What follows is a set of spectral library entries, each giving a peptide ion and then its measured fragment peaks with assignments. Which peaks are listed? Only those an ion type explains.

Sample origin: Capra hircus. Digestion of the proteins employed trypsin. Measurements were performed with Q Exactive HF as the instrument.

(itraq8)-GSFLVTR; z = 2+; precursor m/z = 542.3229
112.087 | 20 <immonium R-NH3>
158.092 | 26 <y(1)-NH3>
175.119 | 100 <y(1)>
259.141 | 21 <y(2)-NH3>
305.210 | 19 <tag ion>
362.231 | 17 <b(1)>
449.264 | 19 <b(2)>
568.335 | 22 <a(3)>
596.331 | 56 <b(3)>
681.418 | 12 <a(4)>
709.416 | 43 <b(4)>
Confidence: probable, 95%

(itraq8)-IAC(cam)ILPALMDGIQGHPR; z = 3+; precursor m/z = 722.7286
101.071 | 6 <immonium Q>
104.053 | 13 <immonium M>
110.071 | 16 <immonium H>
133.043 | 28 <immonium C(cam)>
141.103 | 29 <internal-PA-CO>
169.097 | 51 <internal-PA>
175.119 | 14 <y(1)>
183.150 | 13 <internal-LP-CO>
211.144 | 10 <internal-LP>
255.146 | 10 <y(2)-NH3>
272.172 | 30 <y(2)>
282.181 | 21 <internal-LPA>
390.299 | 9 <a(1)>
409.230 | 6 <y(3)>
418.293 | 60 <b(1)>
466.255 | 17 <y(4)>
489.330 | 53 <b(2)>
594.314 | 12 <y(5)>
621.361 | 20 <a(3)>
649.361 | 100 <b(3)>
707.393 | 6 <y(6)>
734.447 | 12 <a(4)>
747.390 | 8 <y(7)-NH3>
762.443 | 61 <b(4)>
764.414 | 64 <y(7)>
862.419 | 12 <y(8)-NH3>
875.527 | 33 <b(5)>
879.445 | 56 <y(8)>
1010.487 | 28 <y(9)>
1043.611 | 9 <b(7)>
1123.561 | 6 <y(10)>
1291.659 | 25 <y(12)>
Confidence: secure, 99%

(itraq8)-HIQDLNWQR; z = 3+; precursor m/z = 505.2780
101.071 | 12 <immonium Q>
110.071 | 100 <immonium H>
159.092 | 16 <immonium W>
175.119 | 23 <y(1)>
221.638 | 40 <b(1)²⁺>
286.152 | 8 <y(2)-NH3>
399.723 | 13 <b(4)²⁺>
414.274 | 36 <a(1)>
442.268 | 73 <b(1)>
489.258 | 8 <y(3)>
603.301 | 14 <y(4)>
716.385 | 27 <y(5)>
831.410 | 19 <y(6)>
942.445 | 11 <y(7)-NH3>
959.470 | 18 <y(7)>
Confidence: secure, 99%

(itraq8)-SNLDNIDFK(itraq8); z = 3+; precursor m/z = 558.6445
392.242 | 11 <b(1)>
451.314 | 100 <y(1)>
506.284 | 41 <b(2)>
598.385 | 20 <y(2)>
619.368 | 11 <b(3)>
713.405 | 12 <y(3)>
734.397 | 28 <b(4)>
848.438 | 23 <b(5)>
Confidence: secure, 99%

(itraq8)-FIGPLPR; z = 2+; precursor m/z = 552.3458
112.087 | 12 <immonium R-NH3>
158.092 | 17 <y(1)-NH3>
175.119 | 27 <y(1)>
255.145 | 100 <y(2)-NH3>
268.165 | 13 <internal-IGP>
272.172 | 34 <y(2)>
424.283 | 20 <a(1)>
452.277 | 57 <b(1)>
482.307 | 19 <y(4)>
522.306 | 16 <y(5)-NH3>
539.329 | 59 <y(5)>
565.362 | 15 <b(2)>
622.383 | 41 <b(3)>
652.415 | 41 <y(6)>
Confidence: probable, 90%